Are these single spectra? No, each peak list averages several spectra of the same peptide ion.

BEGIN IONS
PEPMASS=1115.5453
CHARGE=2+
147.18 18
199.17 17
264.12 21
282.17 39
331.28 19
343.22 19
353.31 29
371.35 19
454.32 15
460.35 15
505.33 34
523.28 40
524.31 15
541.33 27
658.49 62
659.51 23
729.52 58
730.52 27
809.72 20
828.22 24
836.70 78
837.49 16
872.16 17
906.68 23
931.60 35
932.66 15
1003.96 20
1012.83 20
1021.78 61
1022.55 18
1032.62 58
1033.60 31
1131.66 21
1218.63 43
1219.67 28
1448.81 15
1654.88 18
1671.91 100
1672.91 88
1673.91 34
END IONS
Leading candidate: STPTTAPNNQSVTSDAPTEALK, 99%
Modified residues: none
Chemical formula: C92H152N26O38
Monoisotopic mass: 2229.0761 Da
Fragment assignments:
m/z 147.18: y1
m/z 331.28: y3
m/z 460.35: y4
m/z 658.49: y6
m/z 729.52: y7
m/z 931.60: y9
m/z 1032.62: y10
m/z 1131.66: y11
m/z 1218.63: y12
m/z 1671.91: y16
m/z 836.70: y16^2
m/z 872.16: y17^2
m/z 1021.78: y20^2
m/z 1654.88: y16-17
m/z 1012.83: y20-18^2
m/z 541.33: b6-18
m/z 659.51: y6 isotope
m/z 730.52: y7 isotope
m/z 932.66: y9 isotope
m/z 1033.60: y10 isotope
m/z 1219.67: y12 isotope
m/z 1672.91: y16 isotope

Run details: Sample organism: Zea mays. Dissociation method: HCD. Low-resolution MS/MS; allow 0.5 m/z on fragment masses.